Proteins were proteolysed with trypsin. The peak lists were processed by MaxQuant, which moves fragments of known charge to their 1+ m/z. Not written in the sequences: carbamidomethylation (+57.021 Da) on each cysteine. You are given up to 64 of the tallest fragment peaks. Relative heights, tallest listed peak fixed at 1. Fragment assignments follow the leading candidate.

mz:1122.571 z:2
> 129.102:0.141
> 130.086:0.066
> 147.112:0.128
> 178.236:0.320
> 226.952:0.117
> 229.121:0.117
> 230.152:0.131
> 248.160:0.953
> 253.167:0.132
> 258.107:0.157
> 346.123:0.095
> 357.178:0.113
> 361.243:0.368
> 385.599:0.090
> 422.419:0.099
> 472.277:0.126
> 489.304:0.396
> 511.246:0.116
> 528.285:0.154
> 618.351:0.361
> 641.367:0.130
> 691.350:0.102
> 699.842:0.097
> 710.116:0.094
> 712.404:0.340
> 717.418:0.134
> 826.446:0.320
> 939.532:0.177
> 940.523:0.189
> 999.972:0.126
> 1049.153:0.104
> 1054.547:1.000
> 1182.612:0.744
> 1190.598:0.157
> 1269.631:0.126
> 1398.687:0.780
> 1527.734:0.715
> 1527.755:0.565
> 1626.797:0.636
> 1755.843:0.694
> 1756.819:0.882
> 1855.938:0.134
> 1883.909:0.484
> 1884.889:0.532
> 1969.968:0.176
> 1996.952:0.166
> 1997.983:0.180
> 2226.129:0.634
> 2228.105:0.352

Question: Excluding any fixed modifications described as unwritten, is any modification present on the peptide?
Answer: Nope.

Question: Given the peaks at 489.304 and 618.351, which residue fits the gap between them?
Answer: The gap amounts to 129.047; the matching residue is glutamate (E) at residue mass 129.043.

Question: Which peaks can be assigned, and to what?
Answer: 147.112 is y1 +K; 248.160 is y2 +T; 361.243 is y3 +I; 489.304 is y4 +Q; 618.351 is y5 +E; 717.418 is y6 +V; 1190.598 is y10; 528.285 is b4; 641.367 is b5 +L; 712.404 is b6 +A; 826.446 is b7 +N; 939.532 is b8 +L; 1054.547 is b9 +D; 1182.612 is b10 +Q; 1269.631 is b11 +S; 1398.687 is b12 +E; 699.842 is b12++; 1527.734 is b13 +E; 1626.797 is b14 +V; 1755.843 is b15 +E; 1883.909 is b16 +Q; 1996.952 is b17 +I; 129.102 is y1-H2O; 130.086 is y1-NH3; 230.152 is y2-H2O; 472.277 is y4-NH3; 253.167 is b2-NH3; 511.246 is b4-NH3; 258.107 is int. EQ; 346.123 is int. SEE; 357.178 is int. LDQ

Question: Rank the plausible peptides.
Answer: IREELANLDQSEEVEQITK
P(correct): 0.99

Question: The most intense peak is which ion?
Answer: What appears at m/z 1054.547 is b9, namely the first 9 residues (IREELANLD), charge 1+.

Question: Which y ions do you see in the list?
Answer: y1, y2, y3, y4, y5, y6 and y10.